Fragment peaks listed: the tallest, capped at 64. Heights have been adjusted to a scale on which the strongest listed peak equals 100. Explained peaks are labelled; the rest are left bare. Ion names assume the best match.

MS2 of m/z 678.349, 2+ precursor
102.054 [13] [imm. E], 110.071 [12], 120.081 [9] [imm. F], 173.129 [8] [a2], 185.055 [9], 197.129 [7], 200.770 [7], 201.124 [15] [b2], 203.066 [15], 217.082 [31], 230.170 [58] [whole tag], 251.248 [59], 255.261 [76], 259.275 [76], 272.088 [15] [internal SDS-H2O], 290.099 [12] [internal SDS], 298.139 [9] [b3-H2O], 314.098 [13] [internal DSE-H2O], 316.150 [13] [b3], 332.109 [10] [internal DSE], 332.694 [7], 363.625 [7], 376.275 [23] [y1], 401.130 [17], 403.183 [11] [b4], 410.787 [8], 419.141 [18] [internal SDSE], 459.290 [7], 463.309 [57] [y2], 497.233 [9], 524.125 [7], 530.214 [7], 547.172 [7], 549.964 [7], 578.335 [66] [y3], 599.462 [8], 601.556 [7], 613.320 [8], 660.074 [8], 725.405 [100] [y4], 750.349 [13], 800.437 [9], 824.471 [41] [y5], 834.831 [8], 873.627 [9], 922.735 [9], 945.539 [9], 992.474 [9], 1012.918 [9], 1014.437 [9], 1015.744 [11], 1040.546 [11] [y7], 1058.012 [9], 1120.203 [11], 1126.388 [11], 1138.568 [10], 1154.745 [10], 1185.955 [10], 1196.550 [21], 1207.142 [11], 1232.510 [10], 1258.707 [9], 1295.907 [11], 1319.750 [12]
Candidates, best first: {"LSDSEVFDSK[TMT6plex]": "almost certain, 99%"}
PTMs: a TMT 6/10/11-plex tag on K10
Formula: C56[13C]4H95N12[15N]O22
Calculated monoisotopic mass: 1354.6819 Da
Share of listed intensity explained: 44%
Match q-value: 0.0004
Protein's organism: Mytilus galloprovincialis
Order not fixed by the main ion series: L1-S2

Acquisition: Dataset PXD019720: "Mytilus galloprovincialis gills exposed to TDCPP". Species sampled: Mytilus galloprovincialis. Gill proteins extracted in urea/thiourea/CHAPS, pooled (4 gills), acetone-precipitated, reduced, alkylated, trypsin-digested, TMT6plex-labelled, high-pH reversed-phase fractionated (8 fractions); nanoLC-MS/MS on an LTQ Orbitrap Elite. The sample: run type: fraction series; material: gills; mixed conditions: control, solvent control (acetone) and TDCPP 10 µg/L at 7 and 28 days; extract: high pH reversed-phase peptide fraction; fraction: fraction 1. Peptides were generated by digestion with trypsin. For these measurements the instrument was LTQ Orbitrap Elite.